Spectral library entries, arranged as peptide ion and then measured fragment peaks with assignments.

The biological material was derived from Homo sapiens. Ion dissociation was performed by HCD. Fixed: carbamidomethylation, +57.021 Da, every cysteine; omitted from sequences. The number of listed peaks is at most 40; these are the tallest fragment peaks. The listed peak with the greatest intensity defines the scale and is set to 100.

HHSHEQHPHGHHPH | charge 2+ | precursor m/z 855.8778
110.072   35 H immonium | 156.077   25 y1 | 235.119   56 y2-H2O | 247.130   13 a2 | 253.129   94 y2 | 258.098   31 |
275.125   93 b2 | 314.136   23 | 362.156   11 b3 | 372.178   11 y3-H2O | 390.188   18 y3 | 545.340   100 |
566.257   17 int. PHGHH | 584.269   18 y5 | 628.259   12 b5 | 647.291   13 | 661.286   18 b11^2+ | 715.819   44 |
718.819   29 y12^2+ | 720.811   13 b12-H2O^2+ | 721.324   12 y6 | 729.817   73 b12^2+ | 756.317   22 b6 | 778.344   21 b13^2+ |
787.348   61 y13^2+ | 787.849   70 y13^2+ isotope | 818.380   59 y7 | 838.360   13 | 846.873   40 precursor-H2O^2+ | 865.382   11 a7 |
893.376   48 b7 | 955.440   11 y8 | 1127.486   13 b9 | 1184.509   27 b10 | 1321.568   27 b11 | 1349.599   15 y11 |
1350.599   15 y11 isotope | 1430.633   9 a12 | 1436.631   46 y12 | 1458.629   38 b12
P(correct): 99%

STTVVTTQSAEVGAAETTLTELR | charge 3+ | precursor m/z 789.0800
101.072   14 Q immonium | 102.056   16 E immonium | 120.082   22 | 136.077   35 | 175.120   22 y1 | 185.092   8 |
187.145   100 int. TL-CO | 201.088   20 int. AE | 201.125   26 int. TV | 215.141   32 int. TL | 254.115   16 | 263.140   52 |
272.126   44 b3-H2O | 288.204   34 y2 | 290.138   8 b3 | 350.172   8 | 371.195   53 b4-H2O | 389.205   35 b4 |
417.248   13 y3 | 470.265   11 b5-H2O | 488.271   20 b5 | 518.297   48 y4 | 631.387   36 y5 | 648.302   14 |
699.331   13 | 729.391   8 | 732.429   46 y6 | 761.383   8 | 833.475   66 y7 | 907.429   18 |
945.501   8 y8-NH3 | 962.517   55 y8 | 1033.559   47 y9 | 1060.531   8 | 1104.584   18 y10 | 1105.558   15 b11 |
1143.600   14 y11-H2O | 1161.621   69 y11 | 1260.672   16 y12 | 1363.643   52
P(correct): 99%

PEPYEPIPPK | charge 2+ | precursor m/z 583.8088
110.072   12 | 120.082   10 | 129.103   24 y1-H2O | 130.087   4 y1-NH3 | 136.076   16 Y immonium | 147.114   10 y1 |
159.077   4 | 175.120   11 | 186.124   10 | 199.108   58 a2 | 199.181   12 | 201.125   7 |
215.140   9 | 227.103   45 b2 | 233.129   13 int. PY-CO | 244.166   17 y2 | 261.124   7 int. PY | 262.151   3 |
279.134   23 | 323.209   3 y3-H2O | 341.219   100 y3 | 390.168   22 int. EPY | 470.764   35 y8^2+ | 487.219   13 b4 |
551.355   21 y5 | 572.310   4 | 600.306   18 int. PYEPI | 616.262   11 b5 | 625.308   13 | 650.362   8 |
680.398   7 y6 | 707.422   4 | 740.346   4 | 751.405   13 | 771.444   4 | 843.466   7 y7 |
880.449   8 | 940.517   86 y8 | 1009.494   3 | 1069.562   7 y9
P(correct): 99%

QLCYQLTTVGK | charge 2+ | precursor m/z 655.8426
101.071   15 a1 | 110.072   28 | 120.081   14 | 129.102   22 y1-H2O | 130.065   12 | 130.086   9 y1-NH3 |
133.043   60 C(cam) immonium | 133.127   10 | 136.076   100 Y immonium | 147.113   14 y1 | 151.138   8 | 186.123   9 y2-H2O |
192.101   14 | 196.145   11 | 197.128   34 | 201.123   10 int. TV | 204.134   58 y2 | 214.155   49 a2 |
217.134   13 | 224.139   15 b2-H2O | 225.122   11 b2-NH3 | 235.144   24 | 237.123   18 | 242.150   22 b2 |
263.139   8 | 292.128   9 int. YQ | 296.107   10 | 303.202   16 y3 | 378.165   15 | 385.153   44 b3-NH3 |
404.250   19 y4 | 452.160   10 int. CYQ | 505.298   24 y5 | 618.381   26 y6 | 636.307   38 | 646.836   53 precursor-H2O^2+ |
729.416   12 y7-NH3 | 746.440   21 y7 | 909.502   29 y8 | 1069.531   29 y9
P(correct): 99%

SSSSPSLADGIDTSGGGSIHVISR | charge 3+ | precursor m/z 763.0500
129.067   9 | 147.078   8 a2 | 175.073   25 b2 | 175.121   6 y1 | 185.093   7 int. SP | 204.259   4 |
226.086   6 | 244.095   25 b3-H2O | 262.108   7 b3 | 262.154   9 y2 | 284.012   10 | 294.955   9 |
295.015   8 | 305.995   9 | 313.028   7 | 331.128   33 b4-H2O | 375.237   24 y3 | 404.872   9 |
474.309   8 y4 | 484.241   7 | 491.780   7 y10^2+ | 496.994   10 | 604.516   6 | 611.366   28 y5 |
643.333   12 y13^2+ | 647.003   57 | 728.388   29 y15^2+ | 733.917   9 | 785.907   24 y16^2+ | 821.420   27 y17^2+ |
821.920   35 y17^2+ isotope | 877.964   25 y18^2+ | 921.483   22 y19^2+ | 970.006   100 y20^2+ | 982.557   34 y10 | 1014.026   22 |
1057.539   13 | 1069.589   21 y11 | 1285.668   41 y13 | 1762.442   8
P(correct): 99%